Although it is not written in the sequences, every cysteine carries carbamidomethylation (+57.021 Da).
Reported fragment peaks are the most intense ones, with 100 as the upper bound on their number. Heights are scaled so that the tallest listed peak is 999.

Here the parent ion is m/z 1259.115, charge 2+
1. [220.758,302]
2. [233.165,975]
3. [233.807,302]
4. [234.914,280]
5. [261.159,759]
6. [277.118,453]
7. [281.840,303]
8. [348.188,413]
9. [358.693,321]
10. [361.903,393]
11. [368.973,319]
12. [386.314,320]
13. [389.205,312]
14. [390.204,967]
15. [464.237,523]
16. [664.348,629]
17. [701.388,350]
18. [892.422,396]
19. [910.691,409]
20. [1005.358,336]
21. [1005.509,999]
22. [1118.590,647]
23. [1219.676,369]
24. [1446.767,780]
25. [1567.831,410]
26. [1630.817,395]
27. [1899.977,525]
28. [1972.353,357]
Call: SGQNNNIDDILSQLLDQMVASGGK, 90%
PTMs: none; Molecular formula: C103H173N31O40S; Bonds covered: 6 of 23; Source protein: Peroxisomal membrane protein import receptor PEX19 (PEX19, Q07418); Position in protein: 171-194; Species: Saccharomyces cerevisiae
Fragment ions:
1005.509: y10
1446.767: y14
261.159: y3
1118.590: y11
348.188: y4
892.422: y9

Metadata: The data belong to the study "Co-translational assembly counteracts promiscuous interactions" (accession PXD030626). The sample material stems from Saccharomyces cerevisiae. The sample: material: affinity pull-down eluate. Proteins were digested with trypsin. Instrument for these spectra: Orbitrap Fusion Lumos. Where isotope peaks gave a fragment's charge, it was converted to its singly charged m/z.